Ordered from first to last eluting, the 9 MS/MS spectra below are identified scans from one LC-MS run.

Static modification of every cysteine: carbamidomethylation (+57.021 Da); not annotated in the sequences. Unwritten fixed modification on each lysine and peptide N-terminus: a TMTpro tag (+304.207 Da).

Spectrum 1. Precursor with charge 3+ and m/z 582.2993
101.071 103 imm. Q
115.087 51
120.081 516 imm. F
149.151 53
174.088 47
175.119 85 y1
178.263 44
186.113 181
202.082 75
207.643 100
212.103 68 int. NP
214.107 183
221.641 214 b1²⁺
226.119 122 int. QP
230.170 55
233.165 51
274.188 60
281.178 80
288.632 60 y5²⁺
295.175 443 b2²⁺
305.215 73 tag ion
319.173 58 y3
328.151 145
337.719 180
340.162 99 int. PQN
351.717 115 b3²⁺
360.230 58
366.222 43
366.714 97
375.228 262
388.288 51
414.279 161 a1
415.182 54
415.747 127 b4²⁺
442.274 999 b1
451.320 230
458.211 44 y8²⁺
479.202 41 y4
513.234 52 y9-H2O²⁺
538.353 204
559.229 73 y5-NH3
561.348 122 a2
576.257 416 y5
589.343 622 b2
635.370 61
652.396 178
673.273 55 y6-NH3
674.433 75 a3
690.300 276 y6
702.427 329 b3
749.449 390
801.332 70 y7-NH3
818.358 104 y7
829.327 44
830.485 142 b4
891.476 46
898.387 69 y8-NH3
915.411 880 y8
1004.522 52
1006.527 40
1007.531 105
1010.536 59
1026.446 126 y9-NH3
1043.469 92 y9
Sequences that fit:
1) HFIQPQNPCGSR	99%
PTMs: only the fixed ones
Theoretical neutral mass: 1743.8800 Da
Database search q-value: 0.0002
Precursor neutral mass: 1743.876 Da

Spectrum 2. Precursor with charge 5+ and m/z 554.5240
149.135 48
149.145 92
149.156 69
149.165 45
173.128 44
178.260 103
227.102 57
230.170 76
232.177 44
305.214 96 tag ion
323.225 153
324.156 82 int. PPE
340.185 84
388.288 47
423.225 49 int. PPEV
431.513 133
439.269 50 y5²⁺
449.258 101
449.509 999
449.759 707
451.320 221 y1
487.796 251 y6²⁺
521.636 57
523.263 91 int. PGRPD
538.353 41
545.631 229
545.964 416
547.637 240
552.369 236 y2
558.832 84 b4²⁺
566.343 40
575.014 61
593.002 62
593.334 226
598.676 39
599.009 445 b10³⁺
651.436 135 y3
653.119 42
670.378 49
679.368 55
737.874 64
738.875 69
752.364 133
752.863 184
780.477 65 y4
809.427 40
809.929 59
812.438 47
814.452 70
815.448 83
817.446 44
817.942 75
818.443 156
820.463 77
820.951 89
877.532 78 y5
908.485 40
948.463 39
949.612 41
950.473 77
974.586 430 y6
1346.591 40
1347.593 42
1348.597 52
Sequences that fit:
1) TKYDRPGRPDPPEVTK	90%
PTMs: only the fixed ones
Theoretical neutral mass: 2767.5802 Da
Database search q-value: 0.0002
Precursor neutral mass: 2767.584 Da

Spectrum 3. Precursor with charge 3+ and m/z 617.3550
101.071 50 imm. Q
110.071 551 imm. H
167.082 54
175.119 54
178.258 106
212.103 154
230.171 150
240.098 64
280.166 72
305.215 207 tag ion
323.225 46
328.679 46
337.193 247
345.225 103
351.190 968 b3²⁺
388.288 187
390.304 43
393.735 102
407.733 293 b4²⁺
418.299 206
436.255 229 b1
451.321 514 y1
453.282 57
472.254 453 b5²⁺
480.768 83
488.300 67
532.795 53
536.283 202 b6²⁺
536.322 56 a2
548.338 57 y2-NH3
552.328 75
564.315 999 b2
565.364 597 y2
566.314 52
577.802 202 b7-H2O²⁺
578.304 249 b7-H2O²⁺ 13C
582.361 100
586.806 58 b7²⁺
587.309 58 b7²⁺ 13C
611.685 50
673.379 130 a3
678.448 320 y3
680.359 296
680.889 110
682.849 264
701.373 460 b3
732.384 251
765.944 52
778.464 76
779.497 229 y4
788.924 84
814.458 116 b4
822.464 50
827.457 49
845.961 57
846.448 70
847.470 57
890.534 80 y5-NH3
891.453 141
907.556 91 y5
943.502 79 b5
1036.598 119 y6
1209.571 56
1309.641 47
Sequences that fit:
1) MQHLEQTLNK	99%
PTMs: only the fixed ones
Theoretical neutral mass: 1849.0377 Da
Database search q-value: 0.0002
Precursor neutral mass: 1849.043 Da

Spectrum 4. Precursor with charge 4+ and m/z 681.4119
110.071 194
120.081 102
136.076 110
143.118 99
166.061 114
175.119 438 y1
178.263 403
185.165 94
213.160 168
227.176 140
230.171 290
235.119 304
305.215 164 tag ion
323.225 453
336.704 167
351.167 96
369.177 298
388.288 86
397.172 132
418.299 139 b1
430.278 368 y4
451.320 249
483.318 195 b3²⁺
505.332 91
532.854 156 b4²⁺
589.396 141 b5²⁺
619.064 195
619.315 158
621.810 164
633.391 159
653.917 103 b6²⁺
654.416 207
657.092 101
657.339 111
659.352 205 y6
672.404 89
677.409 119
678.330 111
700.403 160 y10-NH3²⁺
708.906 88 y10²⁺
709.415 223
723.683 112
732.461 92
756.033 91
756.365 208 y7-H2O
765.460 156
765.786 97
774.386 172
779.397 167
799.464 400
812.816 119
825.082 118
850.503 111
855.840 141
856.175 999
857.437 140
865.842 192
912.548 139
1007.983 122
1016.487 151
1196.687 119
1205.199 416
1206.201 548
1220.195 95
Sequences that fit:
1) IKDVIEPIKDNDAAIR	99%
PTMs: only the fixed ones
Theoretical neutral mass: 2721.6211 Da
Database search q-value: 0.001
Precursor neutral mass: 2721.618 Da

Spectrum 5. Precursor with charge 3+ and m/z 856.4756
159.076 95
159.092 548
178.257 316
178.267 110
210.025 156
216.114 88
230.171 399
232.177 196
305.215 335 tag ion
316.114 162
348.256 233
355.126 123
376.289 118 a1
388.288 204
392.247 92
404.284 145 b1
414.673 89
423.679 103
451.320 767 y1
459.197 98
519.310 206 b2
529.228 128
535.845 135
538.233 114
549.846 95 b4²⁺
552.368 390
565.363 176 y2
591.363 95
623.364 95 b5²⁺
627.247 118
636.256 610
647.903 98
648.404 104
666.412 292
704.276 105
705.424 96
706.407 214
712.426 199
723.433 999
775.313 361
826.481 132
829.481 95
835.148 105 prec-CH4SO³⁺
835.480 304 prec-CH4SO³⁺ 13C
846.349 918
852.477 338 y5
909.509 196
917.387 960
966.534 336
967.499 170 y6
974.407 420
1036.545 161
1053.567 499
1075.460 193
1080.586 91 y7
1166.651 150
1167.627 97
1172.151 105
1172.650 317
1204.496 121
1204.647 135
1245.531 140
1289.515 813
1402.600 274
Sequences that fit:
1) VDKFM(ox)IELDGTENK	85%
PTMs: oxidation on M5
Theoretical neutral mass: 2566.4134 Da
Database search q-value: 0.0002
Precursor neutral mass: 2566.405 Da

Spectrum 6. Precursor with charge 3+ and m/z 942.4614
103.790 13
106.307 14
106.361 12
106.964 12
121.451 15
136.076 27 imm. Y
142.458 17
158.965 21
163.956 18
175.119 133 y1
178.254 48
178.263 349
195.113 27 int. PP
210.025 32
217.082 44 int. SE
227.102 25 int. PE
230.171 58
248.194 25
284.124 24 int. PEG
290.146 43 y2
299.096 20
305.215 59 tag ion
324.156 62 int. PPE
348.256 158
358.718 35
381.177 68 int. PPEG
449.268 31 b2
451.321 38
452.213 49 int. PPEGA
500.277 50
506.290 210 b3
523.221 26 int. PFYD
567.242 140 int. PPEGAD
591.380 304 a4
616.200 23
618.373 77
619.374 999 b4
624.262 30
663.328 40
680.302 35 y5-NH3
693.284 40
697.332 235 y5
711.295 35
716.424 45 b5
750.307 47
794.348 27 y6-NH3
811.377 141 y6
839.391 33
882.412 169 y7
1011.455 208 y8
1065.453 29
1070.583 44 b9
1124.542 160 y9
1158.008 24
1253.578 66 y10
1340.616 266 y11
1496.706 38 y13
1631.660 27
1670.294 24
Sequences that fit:
1) GSGLPPEGADGSGVSELEANPFYDR	99%
PTMs: only the fixed ones
Theoretical neutral mass: 2824.3476 Da
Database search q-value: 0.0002
Precursor neutral mass: 2824.362 Da

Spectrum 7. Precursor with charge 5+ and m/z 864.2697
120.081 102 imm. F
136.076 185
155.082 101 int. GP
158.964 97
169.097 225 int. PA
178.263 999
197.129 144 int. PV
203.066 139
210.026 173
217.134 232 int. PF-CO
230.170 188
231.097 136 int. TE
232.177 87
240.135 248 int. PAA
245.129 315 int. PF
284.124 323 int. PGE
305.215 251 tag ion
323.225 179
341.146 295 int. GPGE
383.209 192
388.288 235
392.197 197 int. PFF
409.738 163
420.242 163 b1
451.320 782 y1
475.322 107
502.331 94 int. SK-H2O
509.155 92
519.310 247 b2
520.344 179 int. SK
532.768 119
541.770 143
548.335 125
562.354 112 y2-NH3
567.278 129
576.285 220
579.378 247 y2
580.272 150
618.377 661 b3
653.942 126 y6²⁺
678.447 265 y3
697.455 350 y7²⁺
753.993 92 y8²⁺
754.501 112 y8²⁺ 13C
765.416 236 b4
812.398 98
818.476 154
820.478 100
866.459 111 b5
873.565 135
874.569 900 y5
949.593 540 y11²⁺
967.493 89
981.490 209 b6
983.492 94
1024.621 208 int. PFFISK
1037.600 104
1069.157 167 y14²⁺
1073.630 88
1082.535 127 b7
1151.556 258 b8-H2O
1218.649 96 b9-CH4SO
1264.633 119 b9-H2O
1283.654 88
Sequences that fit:
1) DVVM(ox)TDTSITEEQAGPGEPAAPFFISKPVVQK	99%
PTMs: oxidation on M4
Theoretical neutral mass: 4316.3072 Da
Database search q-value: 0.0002
Precursor neutral mass: 4316.312 Da

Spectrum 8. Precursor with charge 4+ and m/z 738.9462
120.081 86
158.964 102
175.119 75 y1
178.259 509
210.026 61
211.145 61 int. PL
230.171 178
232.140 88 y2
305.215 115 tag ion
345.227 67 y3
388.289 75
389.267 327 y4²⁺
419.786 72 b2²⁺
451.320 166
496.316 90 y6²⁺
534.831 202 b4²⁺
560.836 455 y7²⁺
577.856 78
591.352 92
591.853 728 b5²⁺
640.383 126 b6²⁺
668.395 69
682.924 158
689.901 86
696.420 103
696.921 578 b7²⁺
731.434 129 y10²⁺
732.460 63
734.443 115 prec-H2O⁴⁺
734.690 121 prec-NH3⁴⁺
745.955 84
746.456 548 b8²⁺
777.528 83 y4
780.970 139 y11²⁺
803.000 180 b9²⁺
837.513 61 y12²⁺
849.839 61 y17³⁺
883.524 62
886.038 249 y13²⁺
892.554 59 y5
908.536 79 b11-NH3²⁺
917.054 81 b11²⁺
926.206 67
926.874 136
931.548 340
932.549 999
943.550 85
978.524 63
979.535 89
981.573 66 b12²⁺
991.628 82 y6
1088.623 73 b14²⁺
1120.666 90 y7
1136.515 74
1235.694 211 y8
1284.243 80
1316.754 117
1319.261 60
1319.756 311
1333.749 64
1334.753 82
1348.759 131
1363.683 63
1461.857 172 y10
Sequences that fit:
1) TKTENPLVLIDEVDKIGR	99%
PTMs: only the fixed ones
Theoretical neutral mass: 2951.7477 Da
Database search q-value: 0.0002
Precursor neutral mass: 2951.756 Da

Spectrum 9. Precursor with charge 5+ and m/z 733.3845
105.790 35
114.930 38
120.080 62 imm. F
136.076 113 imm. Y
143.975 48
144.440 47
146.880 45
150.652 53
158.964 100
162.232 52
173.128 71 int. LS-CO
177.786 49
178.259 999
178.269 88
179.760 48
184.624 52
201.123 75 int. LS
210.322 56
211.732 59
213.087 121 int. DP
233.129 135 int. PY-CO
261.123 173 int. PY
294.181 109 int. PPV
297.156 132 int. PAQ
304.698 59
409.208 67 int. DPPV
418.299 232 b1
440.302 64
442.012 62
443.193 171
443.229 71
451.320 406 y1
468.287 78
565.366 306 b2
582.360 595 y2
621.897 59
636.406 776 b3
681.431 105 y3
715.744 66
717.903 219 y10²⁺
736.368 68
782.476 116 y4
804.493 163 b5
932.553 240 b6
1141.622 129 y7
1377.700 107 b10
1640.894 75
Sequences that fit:
1) LFAPAQSQDDPYLSIYDPPVPDFTVMK	90%
PTMs: only the fixed ones
Theoretical neutral mass: 3661.8875 Da
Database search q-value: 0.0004
Precursor neutral mass: 3661.886 Da

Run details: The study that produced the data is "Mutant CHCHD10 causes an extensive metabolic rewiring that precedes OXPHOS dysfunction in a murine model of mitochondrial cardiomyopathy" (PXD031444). The biological source of the sample is Mus musculus. Conditions of this sample: material: heart. The proteins underwent trypsin digestion. Instrument used: Orbitrap Fusion Lumos. Fragmentation used: HCD.